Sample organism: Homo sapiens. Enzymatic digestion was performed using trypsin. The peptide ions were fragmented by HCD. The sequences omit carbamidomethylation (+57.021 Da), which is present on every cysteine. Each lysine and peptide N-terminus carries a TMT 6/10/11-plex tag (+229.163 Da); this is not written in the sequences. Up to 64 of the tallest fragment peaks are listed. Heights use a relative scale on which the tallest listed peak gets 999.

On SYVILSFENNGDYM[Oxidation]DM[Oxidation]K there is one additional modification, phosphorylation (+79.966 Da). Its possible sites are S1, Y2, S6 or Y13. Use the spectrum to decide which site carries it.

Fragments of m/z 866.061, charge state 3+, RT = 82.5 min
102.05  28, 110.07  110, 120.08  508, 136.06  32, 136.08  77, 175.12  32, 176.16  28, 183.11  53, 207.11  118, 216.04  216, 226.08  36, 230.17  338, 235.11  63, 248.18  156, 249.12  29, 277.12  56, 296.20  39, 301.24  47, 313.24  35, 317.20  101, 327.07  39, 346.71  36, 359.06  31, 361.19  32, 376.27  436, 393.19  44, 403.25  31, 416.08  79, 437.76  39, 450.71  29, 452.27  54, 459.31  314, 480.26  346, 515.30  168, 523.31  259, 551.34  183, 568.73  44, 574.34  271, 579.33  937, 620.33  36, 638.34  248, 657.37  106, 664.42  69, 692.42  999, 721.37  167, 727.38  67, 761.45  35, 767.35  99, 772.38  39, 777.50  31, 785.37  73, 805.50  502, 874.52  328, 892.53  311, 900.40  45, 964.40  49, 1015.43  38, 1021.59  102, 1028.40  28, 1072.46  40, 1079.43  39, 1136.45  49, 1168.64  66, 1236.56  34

Compatible with b6 at 892.53, y5 at 1028.40 and b8 at 1168.64: Y13. Not compatible: S6. The ions b3 at 579.33, b4 at 692.42 and b5 at 805.50 fit Y13 and not Y2. For b3 at 579.33, b4 at 692.42 and b5 at 805.50, Y13 gives a match and placement on S1 gives none. The answer is Y13, corresponding to SYVILSFENNGDY[Phospho]M[Oxidation]DM[Oxidation]K.

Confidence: firm, 99%
What each peak is: 376.27 (y1) | 523.31 (y2) | 638.34 (y3) | 785.37 (y4) | 393.19 (y4 2+) | 1028.40 (y5) | 317.20 (b1) | 480.26 (b2) | 579.33 (b3) | 692.42 (b4) | 805.50 (b5) | 892.53 (b6) | 1168.64 (b8) | 459.31 (y2-CH4SO) | 574.34 (y3-CH4SO) | 620.33 (y3-H2O) | 721.37 (y4-CH4SO) | 361.19 (y4-CH4SO 2+) | 964.40 (y5-CH4SO) | 1079.43 (y6-CH4SO) | 1136.45 (y7-CH4SO) | 874.52 (b6-H2O) | 1021.59 (b7-H2O) | 452.27 (a2) | 551.34 (a3) | 664.42 (a4) | 777.50 (a5) | 207.11 (internal SF-CO) | 235.11 (internal SF) | 249.12 (internal FE-CO) | 277.12 (internal FE) | 359.06 (internal DY[Phospho]) | 416.08 (internal GDY[Phospho]) | 102.05 (Imm-E) | 120.08 (Imm-F) | 136.08 (Imm-Y) | 216.04 (Imm-Y(ph)) | 230.17 (intact tag)